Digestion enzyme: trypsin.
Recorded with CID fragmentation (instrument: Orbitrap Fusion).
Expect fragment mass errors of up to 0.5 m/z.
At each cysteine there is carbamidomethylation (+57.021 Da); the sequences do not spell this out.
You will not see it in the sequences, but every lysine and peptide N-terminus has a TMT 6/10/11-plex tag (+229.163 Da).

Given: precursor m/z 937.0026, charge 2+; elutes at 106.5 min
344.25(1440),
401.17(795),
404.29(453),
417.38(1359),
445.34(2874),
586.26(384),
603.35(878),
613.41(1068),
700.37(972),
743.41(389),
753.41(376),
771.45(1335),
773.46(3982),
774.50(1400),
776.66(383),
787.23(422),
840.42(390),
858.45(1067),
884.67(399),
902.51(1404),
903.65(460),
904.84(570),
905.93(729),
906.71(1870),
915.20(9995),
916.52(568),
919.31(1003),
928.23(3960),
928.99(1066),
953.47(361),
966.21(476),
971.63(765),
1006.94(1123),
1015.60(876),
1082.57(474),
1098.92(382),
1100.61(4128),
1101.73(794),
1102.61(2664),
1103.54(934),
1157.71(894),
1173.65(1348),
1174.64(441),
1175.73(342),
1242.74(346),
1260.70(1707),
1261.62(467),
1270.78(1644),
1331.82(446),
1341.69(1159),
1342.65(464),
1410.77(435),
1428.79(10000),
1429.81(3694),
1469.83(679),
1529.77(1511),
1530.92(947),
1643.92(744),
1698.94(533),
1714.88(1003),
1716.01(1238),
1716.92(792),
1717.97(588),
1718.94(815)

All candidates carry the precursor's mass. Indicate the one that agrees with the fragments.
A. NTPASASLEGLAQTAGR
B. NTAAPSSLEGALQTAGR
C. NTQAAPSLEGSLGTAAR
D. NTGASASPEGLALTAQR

A, peptide NTPASASLEGLAQTAGR.

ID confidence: 0.99
Peak identities: 344.25 = b1; 404.29 = y4; 417.38 = a2; 445.34 = b2; 586.26 = y6-NH3; 603.35 = y6; 613.41 = b4; 700.37 = b5; 743.41 = a6; 753.41 = b6-H2O; 771.45 = b6; 773.46 = y8; 774.50 = y8 M+1; 840.42 = b7-H2O; 858.45 = b7; 902.51 = y9; 903.65 = y9 M+1; 928.23 = p-H2O 2+; 953.47 = b8-H2O; 971.63 = b8; 1015.60 = y10; 1082.57 = b9-H2O; 1100.61 = b9; 1101.73 = b9 M+1; 1102.61 = y11; 1103.54 = y11 M+1; 1157.71 = b10; 1173.65 = y12; 1174.64 = y12 M+1; 1260.70 = y13; 1261.62 = y13 M+1; 1270.78 = b11; 1331.82 = y14; 1341.69 = b12; 1342.65 = b12 M+1; 1410.77 = y15-H2O; 1428.79 = y15; 1429.81 = y15 M+1; 1469.83 = b13; 1529.77 = y16; 1530.92 = y16 M+1; 1698.94 = b16